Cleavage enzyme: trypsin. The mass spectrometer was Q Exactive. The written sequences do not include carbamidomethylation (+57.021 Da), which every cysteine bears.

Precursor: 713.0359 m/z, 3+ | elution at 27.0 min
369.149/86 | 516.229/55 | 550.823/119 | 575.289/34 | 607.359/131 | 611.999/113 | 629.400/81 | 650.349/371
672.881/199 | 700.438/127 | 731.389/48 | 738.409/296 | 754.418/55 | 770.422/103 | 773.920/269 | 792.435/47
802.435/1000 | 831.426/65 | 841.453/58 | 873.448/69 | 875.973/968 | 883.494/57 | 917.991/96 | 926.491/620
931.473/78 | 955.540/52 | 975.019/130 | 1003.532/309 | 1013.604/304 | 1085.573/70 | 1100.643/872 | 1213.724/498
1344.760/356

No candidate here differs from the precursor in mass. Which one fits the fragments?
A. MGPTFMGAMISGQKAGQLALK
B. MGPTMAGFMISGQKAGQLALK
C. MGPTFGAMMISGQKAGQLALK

Answer C: MGPTFGAMMISGQKAGQLALK. The matched b and y ions number 14 for A, 13 for B and 16 for C.

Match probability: 0.99
Fragment matches: 629.40 is y6, 700.44 is y7 +A, 1013.60 is y10 +GQK, 1100.64 is y11 +S, 550.82 is y11^2, 1213.72 is y12 +I, 607.36 is y12^2, 1344.76 is y13 +M, 672.88 is y13^2, 738.41 is y14^2 +M, 773.92 is y15^2 +A, 802.44 is y16^2 +G, 875.97 is y17^2 +F, 926.49 is y18^2 +T, 975.02 is y19^2 +P, 650.35 is y19^3, 1003.53 is y20^2 +G, 917.99 is y18-17^2, 516.23 is b5-18